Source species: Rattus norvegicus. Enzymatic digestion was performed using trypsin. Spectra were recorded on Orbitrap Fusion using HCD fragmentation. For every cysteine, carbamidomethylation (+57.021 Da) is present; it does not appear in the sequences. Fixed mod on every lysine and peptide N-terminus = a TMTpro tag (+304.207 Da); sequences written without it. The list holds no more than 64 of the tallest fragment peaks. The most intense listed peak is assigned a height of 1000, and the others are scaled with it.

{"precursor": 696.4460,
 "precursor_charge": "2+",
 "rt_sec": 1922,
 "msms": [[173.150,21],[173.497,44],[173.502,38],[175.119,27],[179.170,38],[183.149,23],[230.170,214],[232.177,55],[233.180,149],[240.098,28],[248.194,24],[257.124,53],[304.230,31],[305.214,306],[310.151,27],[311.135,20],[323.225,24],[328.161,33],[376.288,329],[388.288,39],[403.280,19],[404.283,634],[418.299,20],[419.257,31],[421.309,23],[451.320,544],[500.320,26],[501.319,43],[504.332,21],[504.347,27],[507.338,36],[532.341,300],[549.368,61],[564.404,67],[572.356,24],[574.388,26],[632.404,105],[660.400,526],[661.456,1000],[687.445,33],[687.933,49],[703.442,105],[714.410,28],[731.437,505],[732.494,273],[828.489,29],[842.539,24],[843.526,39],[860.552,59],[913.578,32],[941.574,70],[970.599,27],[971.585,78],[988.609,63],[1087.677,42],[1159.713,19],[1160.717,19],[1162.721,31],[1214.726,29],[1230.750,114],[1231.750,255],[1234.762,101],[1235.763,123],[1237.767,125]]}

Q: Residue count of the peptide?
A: 7 amino acid residues.

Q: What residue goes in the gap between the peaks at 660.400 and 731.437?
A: The distance between the peaks is 71.037, which fits the residue mass of alanine (A), 71.037.

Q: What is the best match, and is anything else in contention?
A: VQQAPIK
Certainty: confident
Not ruled out: -

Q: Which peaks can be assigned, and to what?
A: 451.320 -> y_1 +K, 564.404 -> y_2 +I, 661.456 -> y_3 +P, 732.494 -> y_4 +A, 860.552 -> y_5 +Q, 988.609 -> y_6 +Q, 404.283 -> b_1 +V, 532.341 -> b_2 +Q, 660.400 -> b_3 +Q, 731.437 -> b_4 +A, 828.489 -> b_5 +P, 941.574 -> b_6 +I, 843.526 -> y_5-NH3, 971.585 -> y_6-NH3, 714.410 -> b_4-NH3, 376.288 -> a_1, 504.347 -> a_2, 632.404 -> a_3, 703.442 -> a_4, 913.578 -> a_6, 687.445 -> parent-H2O^2, 687.933 -> parent-NH3^2, 257.124 -> internal QQ, 328.161 -> internal QQA, 305.214 -> tag ion

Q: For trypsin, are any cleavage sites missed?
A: There are none.

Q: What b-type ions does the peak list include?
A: b1, b2, b3, b4, b5 and b6.